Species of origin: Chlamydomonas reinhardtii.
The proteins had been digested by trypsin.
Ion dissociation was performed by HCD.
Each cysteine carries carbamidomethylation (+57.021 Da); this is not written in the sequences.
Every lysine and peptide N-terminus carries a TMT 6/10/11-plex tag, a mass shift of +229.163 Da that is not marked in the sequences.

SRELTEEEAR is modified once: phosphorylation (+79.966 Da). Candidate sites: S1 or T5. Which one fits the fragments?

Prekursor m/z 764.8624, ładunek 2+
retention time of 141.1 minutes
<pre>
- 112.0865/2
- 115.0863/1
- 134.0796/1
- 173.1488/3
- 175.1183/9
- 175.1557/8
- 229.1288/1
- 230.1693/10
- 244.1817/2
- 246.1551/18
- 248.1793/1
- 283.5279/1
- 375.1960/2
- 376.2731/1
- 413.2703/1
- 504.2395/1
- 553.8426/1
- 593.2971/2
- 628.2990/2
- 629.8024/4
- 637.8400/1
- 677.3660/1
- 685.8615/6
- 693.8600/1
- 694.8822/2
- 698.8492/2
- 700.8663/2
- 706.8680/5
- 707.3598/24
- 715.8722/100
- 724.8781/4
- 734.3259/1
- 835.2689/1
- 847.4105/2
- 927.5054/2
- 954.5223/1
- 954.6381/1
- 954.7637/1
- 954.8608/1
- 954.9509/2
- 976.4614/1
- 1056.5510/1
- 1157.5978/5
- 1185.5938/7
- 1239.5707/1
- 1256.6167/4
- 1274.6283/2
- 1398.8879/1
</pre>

So it is S1: S[+79.9663]RELTEEEAR. Take y6 at 734.3259, y7 at 847.4105 and y8 at 976.4614: this evidence fits S1 and not T5.

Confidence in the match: confident
Peak labels: 112.0865 -> imm. R-17, 175.1183 -> y1, 229.1288 -> y2-17, 230.1693 -> whole tag, 246.1551 -> y2, 375.1960 -> y3, 504.2395 -> y4, 593.2971 -> b8-98^2, 715.8722 -> precursor-98^2, 734.3259 -> y6, 847.4105 -> y7, 927.5054 -> b6-98, 976.4614 -> y8, 1056.5510 -> b7-98, 1185.5938 -> b8-98, 1256.6167 -> b9-98